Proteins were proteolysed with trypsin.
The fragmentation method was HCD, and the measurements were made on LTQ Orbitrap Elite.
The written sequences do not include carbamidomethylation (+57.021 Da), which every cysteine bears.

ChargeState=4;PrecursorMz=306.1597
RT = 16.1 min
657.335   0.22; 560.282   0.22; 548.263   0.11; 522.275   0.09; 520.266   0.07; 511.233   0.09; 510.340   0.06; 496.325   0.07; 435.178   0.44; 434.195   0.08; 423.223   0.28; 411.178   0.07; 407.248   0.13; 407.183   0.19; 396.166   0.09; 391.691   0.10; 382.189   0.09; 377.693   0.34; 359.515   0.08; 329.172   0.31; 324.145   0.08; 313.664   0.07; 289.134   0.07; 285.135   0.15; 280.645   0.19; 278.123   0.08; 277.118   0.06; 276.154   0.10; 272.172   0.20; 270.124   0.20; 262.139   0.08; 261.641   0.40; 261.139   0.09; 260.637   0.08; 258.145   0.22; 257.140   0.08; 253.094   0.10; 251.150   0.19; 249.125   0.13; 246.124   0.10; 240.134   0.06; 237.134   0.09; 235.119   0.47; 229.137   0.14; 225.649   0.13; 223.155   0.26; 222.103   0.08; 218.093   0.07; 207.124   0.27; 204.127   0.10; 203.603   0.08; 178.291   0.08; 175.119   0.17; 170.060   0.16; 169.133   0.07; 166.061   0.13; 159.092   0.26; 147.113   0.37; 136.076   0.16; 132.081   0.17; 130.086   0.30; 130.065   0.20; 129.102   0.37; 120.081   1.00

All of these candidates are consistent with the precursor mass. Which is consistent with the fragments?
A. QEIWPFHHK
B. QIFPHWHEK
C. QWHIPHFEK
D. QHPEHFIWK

Option C. Matched b and y ions per candidate: 1 for A, 3 for B, 7 for C and 1 for D.

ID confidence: confident
Fragment ions:
120.081	imm. F
435.178	b3-NH3
147.113	y1
129.102	y1-H2O
329.172	y5^2+
130.086	y1-NH3
423.223	y3
159.092	imm. W
657.335	y5
560.282	y4
258.145	y2-H2O
280.645	y4^2+
548.263	b4-NH3
391.691	b6-NH3^2+
276.154	y2
382.189	int. PHF
511.233	int. PHFE
434.195	b3-H2O
203.603	y3-NH3^2+
218.093	b3-NH3^2+